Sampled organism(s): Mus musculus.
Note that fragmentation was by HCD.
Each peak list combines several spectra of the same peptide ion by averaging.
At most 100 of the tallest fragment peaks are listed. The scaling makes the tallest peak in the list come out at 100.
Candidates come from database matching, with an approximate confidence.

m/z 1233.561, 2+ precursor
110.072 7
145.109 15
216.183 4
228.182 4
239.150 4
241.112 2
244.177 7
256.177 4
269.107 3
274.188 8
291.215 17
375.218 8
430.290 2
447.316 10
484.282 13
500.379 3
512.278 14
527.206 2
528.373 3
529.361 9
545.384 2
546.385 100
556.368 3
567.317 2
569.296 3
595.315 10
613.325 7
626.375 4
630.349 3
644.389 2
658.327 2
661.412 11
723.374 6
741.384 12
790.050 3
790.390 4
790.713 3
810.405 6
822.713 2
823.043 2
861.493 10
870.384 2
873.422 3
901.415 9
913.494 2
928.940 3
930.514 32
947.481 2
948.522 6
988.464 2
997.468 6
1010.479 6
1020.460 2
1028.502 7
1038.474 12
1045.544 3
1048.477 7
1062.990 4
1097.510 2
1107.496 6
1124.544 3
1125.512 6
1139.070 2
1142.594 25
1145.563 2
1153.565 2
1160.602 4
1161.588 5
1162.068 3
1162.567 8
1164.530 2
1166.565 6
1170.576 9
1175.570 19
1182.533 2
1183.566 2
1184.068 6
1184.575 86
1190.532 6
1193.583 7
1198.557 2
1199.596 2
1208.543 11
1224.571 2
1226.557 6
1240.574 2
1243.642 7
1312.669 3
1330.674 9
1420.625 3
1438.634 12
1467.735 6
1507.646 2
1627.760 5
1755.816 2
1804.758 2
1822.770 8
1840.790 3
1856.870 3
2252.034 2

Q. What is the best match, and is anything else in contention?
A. [iTRAQ4plex]-VMHTQC[Carbamidomethyl]HSTPDS[Phospho]AEDVRK[iTRAQ4plex] [confident]

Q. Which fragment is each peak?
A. y(1) = 291.215 | y(2) = 447.316 | y(3) = 546.385 | y(4) = 661.412 | y(6) = 861.493 | y(9) = 1240.574 | b(1) = 244.177 | b(2) = 375.218 | b(3) = 512.278 | b(4) = 613.325 | b(5) = 741.384 | b(6) = 901.415 | b(7) = 1038.474 | b(8) = 1125.512 | b(9) = 1226.557 | b(11) = 1438.634 | y(1)-NH3 = 274.188 | y(2)-NH3 = 430.290 | y(3)-H2O = 528.373 | y(3)-NH3 = 529.361 | y(4)-NH3 = 644.389 | y(7)-H3PO4 = 930.514 | y(7)-H2O = 1010.479 | y(8)-H3PO4 = 1045.544 | y(9)-H3PO4 = 1142.594 | y(10)-H3PO4 = 1243.642 | y(11)-H3PO4 = 1330.674 | y(12)-H3PO4 = 1467.735 | y(13)-H3PO4 = 1627.760 | y(14)-H3PO4 = 1755.816 | y(15)-H3PO4 = 1856.870 | y(15)-H3PO4(2+) = 928.940 | y(16)-H3PO4(2+) = 997.468 | y(17)-H3PO4(2+) = 1062.990 | b(4)-H2O = 595.315 | b(5)-H2O = 723.374 | b(7)-H2O = 1020.460 | b(8)-H2O = 1107.496 | b(9)-H2O = 1208.543 | b(11)-H2O = 1420.625 | b(12)-H3PO4 = 1507.646 | b(15)-H3PO4 = 1822.770 | a(1) = 216.183 | a(3) = 484.282 | a(6) = 873.422 | a(8) = 1097.510 | a(9) = 1198.557 | precursor-H3PO4(2+) = 1184.575 | int. VR-CO = 228.182 | int. MH-CO = 241.112 | int. VR = 256.177 | int. MH = 269.107 | int. HTQC[Carbamidomethyl] = 527.206 | imm. H = 110.072 | intact tag = 145.109